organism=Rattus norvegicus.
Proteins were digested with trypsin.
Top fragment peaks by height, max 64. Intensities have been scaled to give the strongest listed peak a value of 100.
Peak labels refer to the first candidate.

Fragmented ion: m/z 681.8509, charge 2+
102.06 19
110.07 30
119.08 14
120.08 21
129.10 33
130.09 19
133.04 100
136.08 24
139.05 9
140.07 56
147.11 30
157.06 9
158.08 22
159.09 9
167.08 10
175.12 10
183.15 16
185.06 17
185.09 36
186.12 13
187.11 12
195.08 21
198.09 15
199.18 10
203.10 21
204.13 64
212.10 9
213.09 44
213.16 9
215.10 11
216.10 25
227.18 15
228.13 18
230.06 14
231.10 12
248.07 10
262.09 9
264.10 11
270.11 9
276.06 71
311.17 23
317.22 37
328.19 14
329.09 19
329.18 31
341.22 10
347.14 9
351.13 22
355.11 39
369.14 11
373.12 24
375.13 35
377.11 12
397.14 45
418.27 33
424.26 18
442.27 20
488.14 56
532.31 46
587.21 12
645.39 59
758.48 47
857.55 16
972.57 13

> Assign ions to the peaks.
147.11 [y1], 204.13 [y2], 317.22 [y3], 418.27 [y4], 532.31 [y5], 645.39 [y6], 758.48 [y7], 857.55 [y8], 972.57 [y9], 231.10 [b2], 129.10 [y1-H2O], 130.09 [y1-NH3], 186.12 [y2-H2O], 187.11 [y2-NH3], 213.09 [b2-H2O], 373.12 [b3-H2O], 488.14 [b4-H2O], 587.21 [b5-H2O], 102.06 [a1], 203.10 [a2], 311.17 [int INT-H2O], 328.19 [int DVI], 329.18 [int INT], 341.22 [int IIN], 375.13 [int C(+57.02)DV], 377.11 [int TC(+57.02)D], 442.27 [int IINT], 133.04 [imm. C(cam)]

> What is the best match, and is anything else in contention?
ETC(+57.02)DVIINTLGK - 99%

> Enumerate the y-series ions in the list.
y1, y2, y3, y4, y5, y6, y7, y8 and y9.